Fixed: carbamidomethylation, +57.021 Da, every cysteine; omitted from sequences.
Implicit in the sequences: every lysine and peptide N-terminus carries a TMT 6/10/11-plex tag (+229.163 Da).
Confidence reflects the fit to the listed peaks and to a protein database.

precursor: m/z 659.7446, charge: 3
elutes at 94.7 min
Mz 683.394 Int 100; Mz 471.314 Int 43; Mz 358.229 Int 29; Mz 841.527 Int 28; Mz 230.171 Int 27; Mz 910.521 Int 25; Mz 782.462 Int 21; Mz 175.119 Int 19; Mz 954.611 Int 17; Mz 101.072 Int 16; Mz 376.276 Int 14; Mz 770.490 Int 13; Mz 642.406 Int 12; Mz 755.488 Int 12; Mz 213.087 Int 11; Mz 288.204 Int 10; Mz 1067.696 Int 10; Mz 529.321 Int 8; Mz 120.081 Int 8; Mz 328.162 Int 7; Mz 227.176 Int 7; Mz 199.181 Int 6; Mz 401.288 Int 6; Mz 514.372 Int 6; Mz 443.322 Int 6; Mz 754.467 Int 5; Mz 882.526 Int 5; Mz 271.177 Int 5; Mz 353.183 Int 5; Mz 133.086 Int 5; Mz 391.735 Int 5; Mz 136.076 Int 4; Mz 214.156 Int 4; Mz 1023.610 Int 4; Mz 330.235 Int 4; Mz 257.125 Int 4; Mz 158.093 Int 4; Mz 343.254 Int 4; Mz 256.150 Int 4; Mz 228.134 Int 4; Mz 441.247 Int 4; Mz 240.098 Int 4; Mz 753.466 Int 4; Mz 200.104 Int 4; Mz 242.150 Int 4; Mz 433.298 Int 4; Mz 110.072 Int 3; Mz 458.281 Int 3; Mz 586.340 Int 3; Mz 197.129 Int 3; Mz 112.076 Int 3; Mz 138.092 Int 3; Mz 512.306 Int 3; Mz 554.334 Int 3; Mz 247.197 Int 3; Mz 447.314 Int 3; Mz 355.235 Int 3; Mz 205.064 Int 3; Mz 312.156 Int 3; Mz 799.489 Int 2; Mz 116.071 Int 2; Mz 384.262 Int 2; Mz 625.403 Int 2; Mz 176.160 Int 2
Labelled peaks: 175.119 (y1 +R), 288.204 (y2 +L), 401.288 (y3 +L), 514.372 (y4 +L), 770.490 (y6 +QQ), 841.527 (y7 +A), 954.611 (y8 +L), 1067.696 (y9 +L), 358.229 (b1 +Q), 471.314 (b2 +L), 683.394 (b4 +PD), 782.462 (b5 +V), 910.521 (b6 +Q), 1023.610 (b7 +L), 158.093 (y1-NH3), 271.177 (y2-NH3), 384.262 (y3-NH3), 625.403 (y5-NH3), 753.466 (y6-NH3), 330.235 (a1), 443.322 (a2), 754.467 (a5), 882.526 (a6), 199.181 (internal LL-CO), 200.104 (internal AQ), 213.087 (internal PD), 214.156 (internal QL-CO), 227.176 (internal LL), 228.134 (internal VQ), 242.150 (internal QL), 257.125 (internal QQ), 312.156 (internal PDV), 328.162 (internal AQQ), 355.235 (internal QLL), 441.247 (internal LAQQ), 101.072 (imm(Q)), 230.171 (intact tag)
Suggested sequence: QLPDVQLLAQQLLLR
Conf.: almost certain, 99%
PTMs: only the fixed ones
Theoretical neutral mass: 1976.1985 Da
Mass error: +6.8 ppm
Intensity explained: 79%
From protein: Prostaglandin G/H synthase 1 (Ptgs1, P22437)
Location: 172-186
Precursor neutral mass: 1976.212 Da
Order not fixed by the main ion series: P3-D4

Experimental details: Taxonomy: Mus musculus. Protease: trypsin. Instrument: Q Exactive HF.